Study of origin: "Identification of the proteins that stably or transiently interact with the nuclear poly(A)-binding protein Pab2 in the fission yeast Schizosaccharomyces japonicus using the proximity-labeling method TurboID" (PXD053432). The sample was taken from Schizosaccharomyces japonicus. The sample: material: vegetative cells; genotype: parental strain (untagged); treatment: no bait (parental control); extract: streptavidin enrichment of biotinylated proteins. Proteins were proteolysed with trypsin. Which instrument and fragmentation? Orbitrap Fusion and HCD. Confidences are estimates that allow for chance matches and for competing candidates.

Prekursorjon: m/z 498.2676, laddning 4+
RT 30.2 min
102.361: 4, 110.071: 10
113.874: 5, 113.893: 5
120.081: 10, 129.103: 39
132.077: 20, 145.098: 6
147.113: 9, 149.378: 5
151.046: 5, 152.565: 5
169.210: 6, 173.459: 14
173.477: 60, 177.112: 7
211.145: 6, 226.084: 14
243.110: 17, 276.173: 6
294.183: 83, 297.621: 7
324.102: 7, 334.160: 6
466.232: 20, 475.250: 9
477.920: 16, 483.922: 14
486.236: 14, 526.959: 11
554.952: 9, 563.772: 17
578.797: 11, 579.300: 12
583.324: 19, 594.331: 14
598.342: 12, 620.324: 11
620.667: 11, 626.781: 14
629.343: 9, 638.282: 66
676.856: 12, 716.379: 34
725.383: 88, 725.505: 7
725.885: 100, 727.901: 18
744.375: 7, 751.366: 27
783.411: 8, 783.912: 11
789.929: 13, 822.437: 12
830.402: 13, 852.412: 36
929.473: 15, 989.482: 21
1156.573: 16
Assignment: NQAVKPLLHHTLGDGDFK
Estimated confidence: very high
Lower-ranked matches: none
Chemical formula: C89H140N26O26 | Theoretical neutral mass: 1989.0432 Da | Precursor mass error: -1.0 ppm | Backbone bonds with an ion: 11 of 17 | Measured neutral mass: 1989.041 Da
Matched peaks: H immonium 110.071, F immonium 120.081, y(1)-H2O 129.103, y(1) 147.113, int PL 211.145, b(2)-NH3 226.084, b(2) 243.110, y(2)-H2O 276.173, y(2) 294.183, y(4) 466.232, y(13)+++ 483.922, y(9)-H2O++ 486.236, y(10)++ 563.772, y(16)+++ 583.324, y(6) 638.282, y(12)++ 676.856, y(13)-H2O++ 716.379, y(13)++ 725.383, y(13)++ isotope 725.885, y(7) 751.366, y(8) 852.412, y(9) 989.482